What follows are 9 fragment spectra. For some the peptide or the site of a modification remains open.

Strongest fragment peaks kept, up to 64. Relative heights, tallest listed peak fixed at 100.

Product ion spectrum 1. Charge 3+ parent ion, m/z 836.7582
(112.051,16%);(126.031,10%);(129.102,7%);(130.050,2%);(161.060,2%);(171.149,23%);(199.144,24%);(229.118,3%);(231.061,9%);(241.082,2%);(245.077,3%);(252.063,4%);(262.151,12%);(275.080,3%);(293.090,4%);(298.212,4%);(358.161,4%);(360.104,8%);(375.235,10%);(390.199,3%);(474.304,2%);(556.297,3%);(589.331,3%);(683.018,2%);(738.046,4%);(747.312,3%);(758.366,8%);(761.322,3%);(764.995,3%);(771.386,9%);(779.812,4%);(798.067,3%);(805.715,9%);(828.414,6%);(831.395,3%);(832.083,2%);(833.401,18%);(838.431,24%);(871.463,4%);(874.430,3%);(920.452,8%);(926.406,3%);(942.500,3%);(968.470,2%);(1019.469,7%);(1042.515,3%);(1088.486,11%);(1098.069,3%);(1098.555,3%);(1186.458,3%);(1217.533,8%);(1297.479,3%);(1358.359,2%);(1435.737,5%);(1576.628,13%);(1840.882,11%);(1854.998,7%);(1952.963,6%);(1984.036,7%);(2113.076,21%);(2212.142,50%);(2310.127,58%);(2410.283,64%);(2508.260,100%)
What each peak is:
  390.199 y3 +NEK
  926.406 y7
  920.452 y15(2+)
  1952.963 y16 +I
  2310.127 y19 +VEE
  199.144 b2 +VV
  298.212 b3 +V
  556.297 b5 +EE
  129.102 y1-H2O
  828.414 y7-H3PO4
  871.463 y15-H3PO4(2+)
  1854.998 y16-H3PO4
  968.470 y16-NH3(2+)
  1984.036 y17-H3PO4
  2113.076 y18-H3PO4
  2212.142 y19-H3PO4
  171.149 a2
  2508.260 precursor
  358.161 VEE internal
Putative IDs:
* VVVEEIGKETEQIKS(ph)QQLNEK, very likely, 90%

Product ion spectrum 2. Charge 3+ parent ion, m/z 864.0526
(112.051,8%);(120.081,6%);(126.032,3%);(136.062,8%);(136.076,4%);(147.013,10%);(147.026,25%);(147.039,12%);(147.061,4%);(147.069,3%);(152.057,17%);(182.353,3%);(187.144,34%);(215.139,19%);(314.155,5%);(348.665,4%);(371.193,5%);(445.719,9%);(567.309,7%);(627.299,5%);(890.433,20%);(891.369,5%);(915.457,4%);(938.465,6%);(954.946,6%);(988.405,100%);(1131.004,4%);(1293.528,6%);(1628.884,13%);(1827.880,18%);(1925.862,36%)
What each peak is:
  627.299 y5
  314.155 y5(2+)
  988.405 y8 +PPS(ph)
  1925.862 y17
  215.139 b2 +TI
  348.665 y6-H3PO4(2+)
  890.433 y8-H3PO4
  445.719 y8-H3PO4(2+)
  1827.880 y17-H3PO4
  371.193 b4-H3PO4
  567.309 b6-H3PO4
  187.144 a2
  120.081 Imm-F
  136.076 Imm-Y
Putative IDs:
* TISS(ph)PVPLTTGYGFTPPS(ph)PHMSR, likely, 70%
* TIS(ph)SPVPLTTGYGFTPPS(ph)PHMSR, long shot, 15%

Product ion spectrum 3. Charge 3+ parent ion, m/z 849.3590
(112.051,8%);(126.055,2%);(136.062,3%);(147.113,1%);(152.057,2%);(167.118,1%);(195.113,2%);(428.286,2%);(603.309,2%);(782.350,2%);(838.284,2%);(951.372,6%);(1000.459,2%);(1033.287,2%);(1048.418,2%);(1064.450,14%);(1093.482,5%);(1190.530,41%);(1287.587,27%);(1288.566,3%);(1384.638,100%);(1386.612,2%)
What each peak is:
  147.113 y1 +K
  1093.482 y9
  1190.530 y10 +P
  1287.587 y11 +P
  1384.638 y12 +P
  838.284 b8-H3PO4
  951.372 b9-H3PO4
  1064.450 b10-H3PO4
  167.118 PP-CO internal
  195.113 PP internal
  603.309 PPPPVD internal
Putative IDs:
* GM(ox)S(ph)FGNDMIIPPPPVDYNDNEK, toss-up, 50%
* GMS(ph)FGNDM(ox)IIPPPPVDYNDNEK, toss-up, 40%

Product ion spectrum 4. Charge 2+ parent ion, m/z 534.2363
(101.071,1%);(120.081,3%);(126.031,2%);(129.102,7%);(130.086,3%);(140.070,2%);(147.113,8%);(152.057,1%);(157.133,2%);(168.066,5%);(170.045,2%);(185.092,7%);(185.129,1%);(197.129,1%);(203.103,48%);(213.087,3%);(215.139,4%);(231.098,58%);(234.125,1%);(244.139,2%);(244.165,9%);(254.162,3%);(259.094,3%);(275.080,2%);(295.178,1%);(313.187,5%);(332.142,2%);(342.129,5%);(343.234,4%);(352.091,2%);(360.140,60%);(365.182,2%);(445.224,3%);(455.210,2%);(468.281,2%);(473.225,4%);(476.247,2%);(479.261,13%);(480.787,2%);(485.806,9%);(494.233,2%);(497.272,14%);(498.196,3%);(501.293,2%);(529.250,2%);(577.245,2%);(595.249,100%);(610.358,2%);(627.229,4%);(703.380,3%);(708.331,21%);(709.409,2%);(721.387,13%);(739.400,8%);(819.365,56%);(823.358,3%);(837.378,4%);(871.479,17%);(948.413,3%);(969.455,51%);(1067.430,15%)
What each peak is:
  147.113 y1 +K
  244.165 y2 +P
  498.196 y4 +SS(ph)
  595.249 y5 +P
  708.331 y6 +I
  837.378 y7 +E
  231.098 b2 +TE
  360.140 b3 +E
  473.225 b4 +I
  129.102 y1-H2O
  130.086 y1-NH3
  313.187 y3-H3PO4
  497.272 y5-H3PO4
  610.358 y6-H3PO4
  739.400 y7-H3PO4
  819.365 y7-H2O
  948.413 y8-H2O
  213.087 b2-H2O
  342.129 b3-H2O
  455.210 b4-H2O
  203.103 a2
  332.142 a3
  185.092 PS internal
  259.094 EE internal
  352.091 PSS(ph) internal
Putative IDs:
* TEEIPSS(ph)PK, very likely, 95%
* TEEIPS(ph)SPK, long shot, 5%

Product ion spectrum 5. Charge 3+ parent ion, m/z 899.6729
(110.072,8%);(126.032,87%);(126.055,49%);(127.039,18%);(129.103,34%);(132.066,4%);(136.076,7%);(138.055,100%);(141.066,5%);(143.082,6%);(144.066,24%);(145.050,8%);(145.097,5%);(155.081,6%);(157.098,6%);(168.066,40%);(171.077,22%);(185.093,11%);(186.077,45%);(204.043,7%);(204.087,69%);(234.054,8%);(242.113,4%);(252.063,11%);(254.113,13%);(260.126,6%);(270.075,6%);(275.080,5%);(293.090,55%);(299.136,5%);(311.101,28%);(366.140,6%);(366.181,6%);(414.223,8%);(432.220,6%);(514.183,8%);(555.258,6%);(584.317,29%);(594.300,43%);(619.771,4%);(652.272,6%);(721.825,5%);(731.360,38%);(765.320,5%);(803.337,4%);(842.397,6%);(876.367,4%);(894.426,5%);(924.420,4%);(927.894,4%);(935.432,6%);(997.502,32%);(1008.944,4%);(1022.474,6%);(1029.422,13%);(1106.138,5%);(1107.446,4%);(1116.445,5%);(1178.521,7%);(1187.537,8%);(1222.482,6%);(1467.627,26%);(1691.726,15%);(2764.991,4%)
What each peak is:
  594.300 y5
  731.360 y6 +H
  366.181 y6(2+)
  894.426 y7 +Y
  1022.474 y8 +Q
  1467.627 y12
  1691.726 y14 +SH
  927.894 y15(2+) +Y
  185.093 b2 +SP
  1107.446 y19-NH3(2+)
  254.113 b3-H3PO4
  157.098 a2
  110.072 Imm-H
  136.076 Imm-Y
Putative IDs:
* SPS(ph)DSSSDYSHSDNEQYHGQFSR, long shot, 25%
* S(ph)PSDSSSDYSHSDNEQYHGQFSR, long shot, 20%
* SPSDSS(ph)SDYSHSDNEQYHGQFSR, long shot, 20%
* SPSDS(ph)SSDYSHSDNEQYHGQFSR, long shot, 15%
* other, long shot, 20%

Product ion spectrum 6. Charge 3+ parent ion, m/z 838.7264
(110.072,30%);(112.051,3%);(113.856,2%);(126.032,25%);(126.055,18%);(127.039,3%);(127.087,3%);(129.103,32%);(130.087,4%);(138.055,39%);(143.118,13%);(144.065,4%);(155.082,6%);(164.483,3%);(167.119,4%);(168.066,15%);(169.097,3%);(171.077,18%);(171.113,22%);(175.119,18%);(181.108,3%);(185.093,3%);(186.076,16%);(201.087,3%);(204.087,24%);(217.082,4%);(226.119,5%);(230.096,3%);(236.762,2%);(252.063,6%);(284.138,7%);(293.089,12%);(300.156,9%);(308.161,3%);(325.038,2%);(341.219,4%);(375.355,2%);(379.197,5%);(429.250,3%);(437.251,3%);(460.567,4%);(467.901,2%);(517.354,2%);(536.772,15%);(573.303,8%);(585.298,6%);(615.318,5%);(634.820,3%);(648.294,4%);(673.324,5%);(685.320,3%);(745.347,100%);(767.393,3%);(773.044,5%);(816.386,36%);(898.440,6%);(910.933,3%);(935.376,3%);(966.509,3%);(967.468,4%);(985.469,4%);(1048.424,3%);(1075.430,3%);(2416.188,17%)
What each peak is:
  175.119 y1 +R
  648.294 y6
  745.347 y7 +P
  816.386 y8 +A
  171.113 b2 +VA
  300.156 b3 +E
  898.440 y17-H3PO4(2+)
  966.509 b9-NH3
  143.118 a2
  110.072 Imm-H
Putative IDs:
* VAEIAHKFSFS(ph)EGSKAPSSPSDR, toss-up, 45%
* VAEIAHKFSFSEGS(ph)KAPSSPSDR, long shot, 30%
* VAEIAHKFS(ph)FSEGSKAPSSPSDR, long shot, 10%

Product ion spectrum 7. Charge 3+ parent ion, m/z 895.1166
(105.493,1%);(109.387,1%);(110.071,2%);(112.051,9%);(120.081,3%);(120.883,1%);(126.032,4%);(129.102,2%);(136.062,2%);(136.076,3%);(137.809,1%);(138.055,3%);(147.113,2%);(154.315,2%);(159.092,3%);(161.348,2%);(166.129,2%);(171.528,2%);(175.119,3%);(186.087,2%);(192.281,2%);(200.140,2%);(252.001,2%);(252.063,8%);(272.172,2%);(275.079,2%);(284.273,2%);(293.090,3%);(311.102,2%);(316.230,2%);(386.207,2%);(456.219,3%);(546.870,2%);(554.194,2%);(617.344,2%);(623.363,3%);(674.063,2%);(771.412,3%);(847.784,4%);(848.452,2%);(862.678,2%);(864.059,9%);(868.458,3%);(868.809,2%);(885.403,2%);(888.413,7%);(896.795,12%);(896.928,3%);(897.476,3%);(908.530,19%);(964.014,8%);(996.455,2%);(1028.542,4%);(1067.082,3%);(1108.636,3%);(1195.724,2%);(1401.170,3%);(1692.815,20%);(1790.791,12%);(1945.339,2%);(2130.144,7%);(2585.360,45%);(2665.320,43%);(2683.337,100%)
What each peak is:
  175.119 y1 +R
  272.172 y2 +P
  908.530 y8
  1108.636 y10 +SL
  623.363 y11(2+) +H
  2130.144 y21
  554.194 b4
  888.413 b17(2+)
  456.219 b4-H3PO4
  2683.337 precursor
  110.071 Imm-H
  120.081 Imm-F
Putative IDs:
* ERTS(ph)PLGAPGSTFGHSLPNLQAIPR, likely, 75%
* ERT(ph)SPLGAPGSTFGHSLPNLQAIPR, long shot, 10%
* other, long shot, 15%

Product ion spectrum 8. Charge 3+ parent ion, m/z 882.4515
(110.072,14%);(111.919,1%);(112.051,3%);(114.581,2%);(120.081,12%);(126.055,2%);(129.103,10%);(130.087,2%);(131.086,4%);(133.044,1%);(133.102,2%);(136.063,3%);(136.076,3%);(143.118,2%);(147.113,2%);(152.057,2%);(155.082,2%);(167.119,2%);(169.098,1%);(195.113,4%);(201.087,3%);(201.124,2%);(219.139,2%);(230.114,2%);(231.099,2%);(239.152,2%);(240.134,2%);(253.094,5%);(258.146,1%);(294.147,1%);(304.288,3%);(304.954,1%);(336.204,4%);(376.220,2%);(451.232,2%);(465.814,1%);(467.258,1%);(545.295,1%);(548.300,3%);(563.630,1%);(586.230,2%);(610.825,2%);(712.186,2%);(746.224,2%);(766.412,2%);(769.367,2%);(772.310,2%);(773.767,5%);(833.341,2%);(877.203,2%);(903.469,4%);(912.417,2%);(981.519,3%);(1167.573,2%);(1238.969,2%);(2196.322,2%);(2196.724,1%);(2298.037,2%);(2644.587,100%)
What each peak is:
  147.113 y1 +K
  376.220 y3 +TQ
  548.300 y5 +TA
  766.412 y7 +AF
  903.469 y8 +H
  336.204 b3 +VVH
  451.232 b4 +D
  769.367 b7 +NFG
  981.519 b9 +IV
  1167.573 b11 +EG
  129.103 y1-H2O
  130.087 y1-NH3
  258.146 y2-NH3
  110.072 Imm-H
  120.081 Imm-F
Putative IDs:
* VVHDNFGIVEGLM(ox)TTIHAFTATQK, very likely, 90%

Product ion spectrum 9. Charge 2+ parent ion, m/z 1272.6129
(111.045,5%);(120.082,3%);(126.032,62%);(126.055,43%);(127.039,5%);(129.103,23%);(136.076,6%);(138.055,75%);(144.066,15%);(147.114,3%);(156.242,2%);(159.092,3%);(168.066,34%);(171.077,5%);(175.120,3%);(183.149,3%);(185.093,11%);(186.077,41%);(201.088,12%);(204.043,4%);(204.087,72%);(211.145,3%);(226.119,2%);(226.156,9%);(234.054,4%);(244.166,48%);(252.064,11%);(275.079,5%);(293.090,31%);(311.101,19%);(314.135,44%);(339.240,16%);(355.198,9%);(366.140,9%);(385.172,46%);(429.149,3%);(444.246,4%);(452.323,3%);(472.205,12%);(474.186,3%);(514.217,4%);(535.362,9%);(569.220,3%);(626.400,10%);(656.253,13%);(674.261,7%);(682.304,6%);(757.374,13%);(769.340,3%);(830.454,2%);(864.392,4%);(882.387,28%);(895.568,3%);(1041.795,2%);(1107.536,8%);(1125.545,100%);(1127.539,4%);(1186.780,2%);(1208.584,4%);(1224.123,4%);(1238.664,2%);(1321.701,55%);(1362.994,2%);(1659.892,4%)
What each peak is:
  147.114 y1 +K
  244.166 y2 +P
  444.246 y4 +AE
  757.374 y7 +PTD
  1125.545 y11
  185.093 b2 +(ac)-AA
  314.135 b3 +E
  385.172 b4 +A
  472.205 b5 +S
  674.261 b7 +DS
  1238.664 b12
  129.103 y1-H2O
  226.156 y2-H2O
  355.198 y3-H2O
  1107.536 y11-H2O
  1208.584 y12-H3PO4
  1659.892 y16-H3PO4
  830.454 y16-H3PO4(2+)
  569.220 b6-H2O
  656.253 b7-H2O
  769.340 b8-H2O
  1321.701 b13-H3PO4
  339.240 PLK internal
  452.323 LPLK internal
  514.217 PTDAE internal
Putative IDs:
* (ac)-AAEASDSLPLKIT(ph)PPSSPTDAEPK, near certain, 99%

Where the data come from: The material is from Exaiptasia diaphana. Protease used: trypsin. Multiply charged fragments may be listed at their singly charged m/z, since the data were charge-deconvoluted.